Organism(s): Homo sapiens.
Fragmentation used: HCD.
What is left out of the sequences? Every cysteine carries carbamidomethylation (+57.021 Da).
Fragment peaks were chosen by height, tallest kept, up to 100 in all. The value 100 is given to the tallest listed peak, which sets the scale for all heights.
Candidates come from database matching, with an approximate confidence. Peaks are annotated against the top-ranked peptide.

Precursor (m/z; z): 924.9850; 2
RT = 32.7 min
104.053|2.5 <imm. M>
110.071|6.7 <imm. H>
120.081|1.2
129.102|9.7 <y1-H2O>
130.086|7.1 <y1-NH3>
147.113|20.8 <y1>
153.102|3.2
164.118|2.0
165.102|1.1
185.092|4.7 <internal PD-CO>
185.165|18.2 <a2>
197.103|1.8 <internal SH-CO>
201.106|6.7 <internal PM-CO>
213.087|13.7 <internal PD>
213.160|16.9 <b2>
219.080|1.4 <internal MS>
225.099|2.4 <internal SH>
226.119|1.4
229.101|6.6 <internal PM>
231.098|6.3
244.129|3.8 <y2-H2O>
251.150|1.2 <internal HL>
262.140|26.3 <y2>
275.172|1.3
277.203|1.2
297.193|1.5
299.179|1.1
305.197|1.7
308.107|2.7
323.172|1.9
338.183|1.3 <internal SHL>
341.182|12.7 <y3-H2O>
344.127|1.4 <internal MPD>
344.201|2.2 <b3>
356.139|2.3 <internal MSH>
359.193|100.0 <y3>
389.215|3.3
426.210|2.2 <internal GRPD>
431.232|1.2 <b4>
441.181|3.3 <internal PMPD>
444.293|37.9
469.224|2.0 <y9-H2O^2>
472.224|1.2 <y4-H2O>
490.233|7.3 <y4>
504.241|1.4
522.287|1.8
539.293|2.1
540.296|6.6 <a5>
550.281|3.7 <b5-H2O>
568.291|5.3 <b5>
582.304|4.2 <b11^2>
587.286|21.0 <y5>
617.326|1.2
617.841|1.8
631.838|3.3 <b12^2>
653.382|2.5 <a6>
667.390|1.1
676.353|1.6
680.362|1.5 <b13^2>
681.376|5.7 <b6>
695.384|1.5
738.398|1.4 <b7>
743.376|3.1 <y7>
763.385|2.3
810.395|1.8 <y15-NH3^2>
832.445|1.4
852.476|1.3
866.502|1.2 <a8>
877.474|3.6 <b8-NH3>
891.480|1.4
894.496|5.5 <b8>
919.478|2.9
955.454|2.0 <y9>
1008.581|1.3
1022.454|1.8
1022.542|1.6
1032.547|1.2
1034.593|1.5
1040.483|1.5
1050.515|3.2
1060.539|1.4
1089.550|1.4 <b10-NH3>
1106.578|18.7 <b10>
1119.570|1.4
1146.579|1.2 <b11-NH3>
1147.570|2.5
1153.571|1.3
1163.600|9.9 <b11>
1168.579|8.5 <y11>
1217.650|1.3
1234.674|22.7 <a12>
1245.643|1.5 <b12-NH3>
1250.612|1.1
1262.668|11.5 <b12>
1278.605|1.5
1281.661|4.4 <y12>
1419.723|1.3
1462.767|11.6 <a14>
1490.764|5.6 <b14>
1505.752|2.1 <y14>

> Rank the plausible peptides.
{"VLMSHLGRPDGVPMPDK": "99%"}